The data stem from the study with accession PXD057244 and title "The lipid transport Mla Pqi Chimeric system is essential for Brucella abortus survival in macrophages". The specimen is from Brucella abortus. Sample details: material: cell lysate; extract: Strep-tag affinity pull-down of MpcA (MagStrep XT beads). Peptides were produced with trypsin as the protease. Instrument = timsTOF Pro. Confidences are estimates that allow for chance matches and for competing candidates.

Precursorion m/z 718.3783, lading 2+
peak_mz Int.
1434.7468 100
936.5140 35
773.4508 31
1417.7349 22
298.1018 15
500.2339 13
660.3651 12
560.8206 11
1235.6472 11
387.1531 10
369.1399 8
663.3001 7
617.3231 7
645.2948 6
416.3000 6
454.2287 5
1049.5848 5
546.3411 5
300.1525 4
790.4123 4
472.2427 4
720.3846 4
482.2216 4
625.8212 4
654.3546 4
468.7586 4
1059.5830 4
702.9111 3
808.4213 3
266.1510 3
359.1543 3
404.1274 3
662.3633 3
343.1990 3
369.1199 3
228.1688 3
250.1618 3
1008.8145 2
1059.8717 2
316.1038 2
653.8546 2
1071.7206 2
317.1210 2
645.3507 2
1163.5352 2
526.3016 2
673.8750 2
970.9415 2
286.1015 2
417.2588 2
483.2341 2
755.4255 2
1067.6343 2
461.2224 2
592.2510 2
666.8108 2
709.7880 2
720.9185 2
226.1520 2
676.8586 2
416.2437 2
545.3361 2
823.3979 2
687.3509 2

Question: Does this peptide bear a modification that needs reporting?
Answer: No modification to report.

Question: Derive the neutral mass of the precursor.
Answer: Multiplying (m/z − 1.00728) by 2 gives a neutral mass of 1434.742 Da.

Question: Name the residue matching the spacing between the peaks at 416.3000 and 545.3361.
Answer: That is a gap of 129.0361, so it matches glutamate (E) (residue mass 129.0426).

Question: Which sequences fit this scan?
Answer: EADAIYLDEIRK (prob. 0.99)

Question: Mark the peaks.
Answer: 298.1018 = b3-H2O, 300.1525 = internal-DAI, 359.1543 = a4, 369.1399 = b4-H2O, 387.1531 = b4, 416.3000 = y3, 468.7586 = y7²⁺, 472.2427 = a5, 482.2216 = b5-H2O, 500.2339 = b5, 545.3361 = y4, 560.8206 = y9²⁺, 645.2948 = b6-H2O, 645.3507 = y11-NH3²⁺, 653.8546 = y11²⁺, 654.3546 = y11²⁺ isotope, 660.3651 = y5, 663.3001 = b6, 773.4508 = y6, 936.5140 = y7, 1049.5848 = y8, 1235.6472 = y10

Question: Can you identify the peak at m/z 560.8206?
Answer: For m/z 560.8206, the assignment is y9²⁺: the last 9 residues (AIYLDEIRK), charge 2+.

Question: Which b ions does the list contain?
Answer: b4, b5 and b6.

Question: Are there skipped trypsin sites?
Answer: It contains 1, located after R11.